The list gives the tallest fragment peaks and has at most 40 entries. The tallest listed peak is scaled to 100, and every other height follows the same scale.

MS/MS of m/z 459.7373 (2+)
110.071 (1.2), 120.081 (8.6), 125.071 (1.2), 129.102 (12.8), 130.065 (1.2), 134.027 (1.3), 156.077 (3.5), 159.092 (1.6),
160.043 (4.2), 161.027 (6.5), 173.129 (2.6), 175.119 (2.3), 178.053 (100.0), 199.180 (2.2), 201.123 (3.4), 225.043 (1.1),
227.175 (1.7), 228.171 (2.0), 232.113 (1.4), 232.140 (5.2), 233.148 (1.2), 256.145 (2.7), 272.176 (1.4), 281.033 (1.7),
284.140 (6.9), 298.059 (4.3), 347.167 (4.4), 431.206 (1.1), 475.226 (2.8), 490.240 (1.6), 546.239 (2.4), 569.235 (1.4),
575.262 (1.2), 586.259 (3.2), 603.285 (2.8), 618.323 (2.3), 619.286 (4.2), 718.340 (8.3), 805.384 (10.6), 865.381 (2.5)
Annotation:
y1 +R	175.119
y3 +WE	490.240
y4 +E	619.286
y6 +SV	805.384
b2 +IS	201.123
a2	173.129
imm W	159.092
Candidate sequences:
1) ISVEWER | 80%

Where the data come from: The specimen is from Homo sapiens. The study asks how the ubiquitin ligase adaptor SPOP modifies ZMYND8 in clear cell renal cell carcinoma and drives mTOR inhibitor resistance. For this dataset, tagged ZMYND8 was co-expressed with ubiquitin and SPOP in 293T cells and immunopurified (anti-HA or anti-Flag) to map ubiquitination sites. Cleavage enzyme: trypsin. The instrument was LTQ Orbitrap Elite. The peak lists were processed by MaxQuant, which moves fragments of known charge to their 1+ m/z.